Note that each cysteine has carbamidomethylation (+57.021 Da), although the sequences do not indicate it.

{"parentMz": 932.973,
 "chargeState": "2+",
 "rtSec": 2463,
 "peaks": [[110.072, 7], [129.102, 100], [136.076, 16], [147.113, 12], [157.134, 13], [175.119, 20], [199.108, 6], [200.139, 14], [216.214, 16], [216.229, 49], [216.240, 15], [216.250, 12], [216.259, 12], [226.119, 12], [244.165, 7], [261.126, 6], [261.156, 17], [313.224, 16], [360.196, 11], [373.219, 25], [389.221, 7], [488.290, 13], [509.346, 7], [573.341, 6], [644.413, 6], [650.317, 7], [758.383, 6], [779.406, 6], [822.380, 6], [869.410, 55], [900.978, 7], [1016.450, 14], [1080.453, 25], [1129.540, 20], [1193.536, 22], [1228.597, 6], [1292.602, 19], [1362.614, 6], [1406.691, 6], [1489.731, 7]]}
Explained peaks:
- 147.113: y1
- 261.156: y2
- 650.317: y5
- 1080.453: y9
- 1193.536: y10
- 1292.602: y11
- 313.224: b3
- 573.341: b5
- 129.102: y1-H2O
- 1016.450: y9-CH4SO
- 1129.540: y10-CH4SO
- 509.346: b5-CH4SO
- 157.134: a2
- 900.978: prec-CH4SO²⁺
- 360.196: internal M[+15.9949]LV
- 389.221: internal IKM[+15.9949]
- 488.290: internal KM[+15.9949]LV
Proposed sequence: AIKM[+15.9949]LVLDEADEM[+15.9949]LNK [fairly confident]
Share of listed intensity explained: 50%; Backbone bonds with an ion: 7 of 15; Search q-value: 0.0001; Neutral mass: 1863.931 Da; Residues the ladder does not order: A1-K3, M4-L5, D8-D11, E12-L14

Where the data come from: Recorded for this sample: material: SDS-PAGE gel band of immunoprecipitate; treatment: immunoprecipitation with monoclonal antibody; extract: antibody pull-down, in-gel digest. The digest was prepared with trypsin. Fragmented using HCD.